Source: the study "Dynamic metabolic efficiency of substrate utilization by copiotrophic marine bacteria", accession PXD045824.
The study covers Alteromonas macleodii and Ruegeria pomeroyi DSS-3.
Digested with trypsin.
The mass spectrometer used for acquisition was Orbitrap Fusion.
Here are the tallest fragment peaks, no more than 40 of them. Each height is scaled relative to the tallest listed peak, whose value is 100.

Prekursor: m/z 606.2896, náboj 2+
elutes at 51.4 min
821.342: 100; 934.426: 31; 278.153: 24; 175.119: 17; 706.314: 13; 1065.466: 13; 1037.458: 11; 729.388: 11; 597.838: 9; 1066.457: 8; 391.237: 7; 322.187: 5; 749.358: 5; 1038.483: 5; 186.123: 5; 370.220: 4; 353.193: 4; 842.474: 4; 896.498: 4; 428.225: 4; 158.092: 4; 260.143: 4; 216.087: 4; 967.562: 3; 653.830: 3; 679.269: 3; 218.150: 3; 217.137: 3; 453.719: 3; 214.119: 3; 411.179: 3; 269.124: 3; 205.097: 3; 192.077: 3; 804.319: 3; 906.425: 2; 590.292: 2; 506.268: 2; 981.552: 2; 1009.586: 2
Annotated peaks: y2-H2O (260.143); y2 (278.153); y3 (391.237); b7++ (411.179); b4 (428.225); y4 (506.268); b6 (706.314); b7-NH3 (804.319); b7 (821.342); a8 (906.425); b8 (934.426); b9 (1065.466)
Leading candidate: AAERYDDIMK, near certain
Mods: none | Elemental formula: C51H82N14O18S | Theoretical neutral mass: 1210.5652 Da | Precursor mass error: -0.5 ppm | Matched intensity: 60% | Cleavages seen: 5 of 9 | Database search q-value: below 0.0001 | From protein: Lysine--tRNA ligase (lysS, Q5LW87) | Species: Ruegeria pomeroyi | Residues whose order the peaks leave open: A1-R4, Y5-D6